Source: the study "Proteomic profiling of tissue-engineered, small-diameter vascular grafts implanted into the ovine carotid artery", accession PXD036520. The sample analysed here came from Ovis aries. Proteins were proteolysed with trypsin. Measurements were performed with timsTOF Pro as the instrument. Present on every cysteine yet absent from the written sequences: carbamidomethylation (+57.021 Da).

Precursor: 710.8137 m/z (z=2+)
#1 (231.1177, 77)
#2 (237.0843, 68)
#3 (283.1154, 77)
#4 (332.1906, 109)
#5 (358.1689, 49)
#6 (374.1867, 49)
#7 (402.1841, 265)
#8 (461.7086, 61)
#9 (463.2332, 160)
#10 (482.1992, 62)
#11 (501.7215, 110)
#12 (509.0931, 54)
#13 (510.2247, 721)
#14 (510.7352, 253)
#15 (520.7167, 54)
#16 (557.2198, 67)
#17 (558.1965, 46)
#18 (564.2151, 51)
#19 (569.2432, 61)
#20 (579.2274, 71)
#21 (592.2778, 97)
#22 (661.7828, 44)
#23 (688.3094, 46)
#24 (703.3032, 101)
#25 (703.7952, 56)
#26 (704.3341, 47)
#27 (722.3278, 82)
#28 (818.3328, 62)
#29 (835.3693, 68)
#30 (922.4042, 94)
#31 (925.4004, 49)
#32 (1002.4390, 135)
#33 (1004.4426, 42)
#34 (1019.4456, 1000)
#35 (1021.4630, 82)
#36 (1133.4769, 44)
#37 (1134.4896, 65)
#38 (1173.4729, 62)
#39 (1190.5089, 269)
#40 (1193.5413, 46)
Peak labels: {"231.1177": "b2", "332.1906": "y3", "374.1867": "a4", "402.1841": "b4", "461.7086": "y8^2", "463.2332": "y4", "482.1992": "b5-NH3", "501.7215": "y9-NH3^2", "510.2247": "y9^2", "557.2198": "int. PSNEE", "569.2432": "b6-NH3", "592.2778": "y5", "703.3032": "y6-H2O", "818.3328": "y7-NH3", "835.3693": "y7", "922.4042": "y8", "1002.4390": "y9-NH3", "1019.4456": "y9", "1133.4769": "y10", "1173.4729": "y11-NH3", "1190.5089": "y11"}
Peptide matches:
1. VMGNPSNEEMNAK [secure, 99%]
PTMs: none; Calculated monoisotopic mass: 1419.6122 Da; Mass error: +0.4 ppm; Intensity explained: 74%; Bonds covered: 8 of 12